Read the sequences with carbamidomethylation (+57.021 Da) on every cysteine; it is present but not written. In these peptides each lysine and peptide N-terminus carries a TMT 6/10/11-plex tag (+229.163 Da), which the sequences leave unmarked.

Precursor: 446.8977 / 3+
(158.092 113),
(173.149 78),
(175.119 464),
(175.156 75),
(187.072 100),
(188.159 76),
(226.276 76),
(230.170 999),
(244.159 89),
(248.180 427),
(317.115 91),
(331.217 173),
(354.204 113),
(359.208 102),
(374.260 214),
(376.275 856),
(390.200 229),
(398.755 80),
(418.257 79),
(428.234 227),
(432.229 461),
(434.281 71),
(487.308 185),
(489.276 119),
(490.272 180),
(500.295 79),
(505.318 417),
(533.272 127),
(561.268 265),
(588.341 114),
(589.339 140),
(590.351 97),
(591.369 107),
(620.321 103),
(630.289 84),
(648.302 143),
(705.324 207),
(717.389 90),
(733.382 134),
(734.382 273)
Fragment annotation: cleaved tag 230.170, y1+ 376.275, b2+ 432.229, y2+ 505.318, b3+ 561.268, b5+ 705.324, y2-H2O+ 487.308, b4+ 648.302, a3+ 533.272, y2-H2O++ 244.159, b4-H2O+ 630.289
What it could be: {"SDESGEEK": "99%"}
Molecular formula: C49[13C]8H93N11[15N]2O23
Precursor mass error: -0.3 ppm
Share of listed intensity explained: 48%
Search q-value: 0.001
Protein: La-related protein 1 (LARP1, Q6PKG0)
Protein positions: 225-232
Taxon: Homo sapiens

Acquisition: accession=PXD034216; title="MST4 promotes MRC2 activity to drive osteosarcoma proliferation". The sample material stems from Homo sapiens. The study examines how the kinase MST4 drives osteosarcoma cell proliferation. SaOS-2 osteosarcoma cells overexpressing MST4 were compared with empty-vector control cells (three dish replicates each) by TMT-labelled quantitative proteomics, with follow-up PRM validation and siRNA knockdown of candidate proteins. The sample: strain: SaOS-2; material: osteosarcoma cells; tmt mix: MST4 overexpression and empty vector control, three replicates each. Proteins were digested with trypsin. The instrument was Orbitrap Fusion, and the fragmentation method was HCD.